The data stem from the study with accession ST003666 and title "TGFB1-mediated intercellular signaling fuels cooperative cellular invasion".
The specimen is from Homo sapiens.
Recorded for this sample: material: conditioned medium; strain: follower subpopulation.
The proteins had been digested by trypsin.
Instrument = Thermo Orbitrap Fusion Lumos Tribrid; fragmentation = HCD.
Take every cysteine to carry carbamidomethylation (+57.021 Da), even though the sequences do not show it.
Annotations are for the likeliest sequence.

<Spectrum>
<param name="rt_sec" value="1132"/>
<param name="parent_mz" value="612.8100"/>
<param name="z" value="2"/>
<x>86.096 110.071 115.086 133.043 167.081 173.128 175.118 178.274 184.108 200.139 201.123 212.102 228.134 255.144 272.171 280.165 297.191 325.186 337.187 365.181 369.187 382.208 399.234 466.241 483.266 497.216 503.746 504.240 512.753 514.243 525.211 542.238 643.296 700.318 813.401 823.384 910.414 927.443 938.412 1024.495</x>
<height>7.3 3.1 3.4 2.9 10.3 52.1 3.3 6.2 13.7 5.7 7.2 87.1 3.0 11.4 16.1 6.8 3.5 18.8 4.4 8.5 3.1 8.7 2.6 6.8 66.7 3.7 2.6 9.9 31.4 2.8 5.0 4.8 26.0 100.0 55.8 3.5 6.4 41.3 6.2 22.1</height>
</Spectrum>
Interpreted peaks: 175.118 [y1 +R], 272.171 [y2 +P], 483.266 [y4 +PN], 643.296 [y5 +C], 700.318 [y6 +G], 813.401 [y7 +L], 927.443 [y8 +N], 1024.495 [y9 +P], 512.753 [y9 2+], 201.123 [b2 +SL], 255.144 [y2-NH3], 369.187 [y3-NH3], 466.241 [y4-NH3], 910.414 [y8-NH3], 504.240 [y9-NH3 2+], 280.165 [b3-H2O], 173.128 [a2], 184.108 [PN-CO internal], 200.139 [NL-CO internal], 212.102 [PN internal], 228.134 [NL internal], 325.186 [LPN internal], 382.208 [PNLG internal], 542.238 [PNLGC internal], 86.096 [Imm-L/I], 133.043 [Imm-C(cam)]
Shortlist: {"SLPNLGCPNPR": "99%"}
Modifications: only the fixed ones
Elemental formula: C51H85N17O16S
Theoretical neutral mass: 1223.6081 Da
Precursor mass error: -2.2 ppm
Share of listed intensity explained: 90%
Backbone bonds with an ion: 8 of 10
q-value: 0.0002
Protein: CCN family member 1 (CCN1, O00622)
Position in protein: 139-149
Species: Homo sapiens
Neutral mass: 1223.605 Da
Specificity: one end was not made by the enzyme
Order not shown by the fragments: S1-L2, P8-N9